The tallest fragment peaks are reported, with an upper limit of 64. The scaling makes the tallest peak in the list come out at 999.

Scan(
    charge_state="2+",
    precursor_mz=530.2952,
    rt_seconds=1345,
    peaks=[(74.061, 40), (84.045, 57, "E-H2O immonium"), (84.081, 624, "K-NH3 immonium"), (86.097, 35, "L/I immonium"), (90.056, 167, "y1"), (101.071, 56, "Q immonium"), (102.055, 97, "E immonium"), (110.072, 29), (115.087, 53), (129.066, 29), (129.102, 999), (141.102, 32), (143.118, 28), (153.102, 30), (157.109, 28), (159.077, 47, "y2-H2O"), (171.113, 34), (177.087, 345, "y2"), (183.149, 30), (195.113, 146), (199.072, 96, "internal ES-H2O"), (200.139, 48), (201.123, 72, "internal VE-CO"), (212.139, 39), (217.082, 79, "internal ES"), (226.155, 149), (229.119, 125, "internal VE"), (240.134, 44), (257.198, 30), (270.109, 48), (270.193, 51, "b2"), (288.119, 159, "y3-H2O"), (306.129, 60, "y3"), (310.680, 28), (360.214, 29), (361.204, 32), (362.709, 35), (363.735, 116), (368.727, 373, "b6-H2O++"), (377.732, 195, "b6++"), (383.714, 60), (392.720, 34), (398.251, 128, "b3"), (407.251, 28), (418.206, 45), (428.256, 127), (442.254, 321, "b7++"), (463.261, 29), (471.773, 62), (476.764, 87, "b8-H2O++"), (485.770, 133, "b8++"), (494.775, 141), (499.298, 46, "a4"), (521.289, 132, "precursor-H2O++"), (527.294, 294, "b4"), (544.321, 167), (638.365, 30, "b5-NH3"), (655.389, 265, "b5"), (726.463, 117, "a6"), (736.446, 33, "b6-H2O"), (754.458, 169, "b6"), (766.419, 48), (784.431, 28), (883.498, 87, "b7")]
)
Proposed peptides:
#1 RLQEKVESA: 99%
Formula: C44H78N14O16
Calculated monoisotopic mass: 1058.5720 Da
Matched intensity: 61%
Bond coverage: 7 of 8
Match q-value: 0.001
Protein: Nuclear cap-binding protein subunit 1 (NCBP1, Q09161)
Organism: Homo sapiens
Neutral mass: 1058.576 Da
Order not fixed by the main ion series: R1-L2

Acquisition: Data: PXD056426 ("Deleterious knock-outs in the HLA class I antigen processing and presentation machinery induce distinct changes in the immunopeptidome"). This one is from Homo sapiens. Undigested sample; no protease applied. Spectra from Q Exactive HF, fragmentation method HCD.